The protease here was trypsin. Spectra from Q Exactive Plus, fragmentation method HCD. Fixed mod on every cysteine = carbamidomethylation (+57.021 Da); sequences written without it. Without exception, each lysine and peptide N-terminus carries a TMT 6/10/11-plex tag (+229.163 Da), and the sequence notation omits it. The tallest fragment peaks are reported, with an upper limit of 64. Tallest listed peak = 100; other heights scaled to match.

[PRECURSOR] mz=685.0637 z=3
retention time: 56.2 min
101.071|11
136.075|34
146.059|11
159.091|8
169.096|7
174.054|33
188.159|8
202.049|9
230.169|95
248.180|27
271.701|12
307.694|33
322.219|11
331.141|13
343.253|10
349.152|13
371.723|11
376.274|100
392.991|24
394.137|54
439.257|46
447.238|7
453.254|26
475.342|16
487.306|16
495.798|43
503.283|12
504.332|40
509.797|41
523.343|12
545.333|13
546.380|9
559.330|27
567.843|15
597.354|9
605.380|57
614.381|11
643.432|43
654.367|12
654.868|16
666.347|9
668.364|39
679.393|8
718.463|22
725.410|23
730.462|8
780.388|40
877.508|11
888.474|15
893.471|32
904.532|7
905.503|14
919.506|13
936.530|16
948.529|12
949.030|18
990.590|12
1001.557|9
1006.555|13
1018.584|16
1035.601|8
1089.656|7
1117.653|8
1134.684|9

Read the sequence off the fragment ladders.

Neutral mass 2052.169 Da (precursor m/z 685.0637, 3+).

We read the y series from the C-terminus, starting from water plus a proton (19.018):
y1 376.274: +357.256 = K(+229.16)
y2 504.332: +128.058 = Q
y3 605.380: +101.048 = T
y4 718.463: +113.083 = L/I
y? 936.530: +218.067 = a mass that would fit A + M(+15.99), or M + S
y? 1035.601: +99.071 = V
Subtract the last y ion from the whole peptide (MH+): 1017.58 = an unresolved gap

The b ions, taken from the N-terminus, build up from a proton (1.007):
b1 343.253: +342.246 = L/I with the terminal +229.16
b3 614.381: +271.128 = a mass that would fit D + R
b5 905.503: +291.122 = a mass that would fit Q + Y
b6 1018.584: +113.081 = L/I
b7 1117.653: +99.069 = V

Partial sequence: L(271.128 Da)(291.122 Da)LV(218.067 Da)LTQK. Leu and Ile weigh the same, so both are written L.

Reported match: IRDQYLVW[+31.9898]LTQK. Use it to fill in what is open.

Gap 271.128 -> RD (271.128)
Gap 291.122 -> QY (291.122)
Gap 218.067 -> W[+31.9898] (218.069)
Whole peptide: calculated 2052.177 Da, measured 2052.169.

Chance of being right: 0.90
Matched peaks: Imm-Q = 101.07, Imm-Y = 136.08, Imm-W = 159.09, whole tag = 230.17, b3^2 = 307.69, b1 = 343.25, b4^2 = 371.72, y1 = 376.27, b5^2 = 453.25, y2-NH3 = 487.31, y2 = 504.33, b6^2 = 509.80, b7^2 = 559.33, b3-NH3 = 597.35, y3 = 605.38, b3 = 614.38, b8^2 = 668.36, p-NH3^3 = 679.39, y4 = 718.46, b4-NH3 = 725.41, a5 = 877.51, b5-NH3 = 888.47, b5 = 905.50, y5-NH3 = 919.51, y5 = 936.53, a6 = 990.59, b6-NH3 = 1001.56, b6 = 1018.58, y6 = 1035.60, a7 = 1089.66, b7 = 1117.65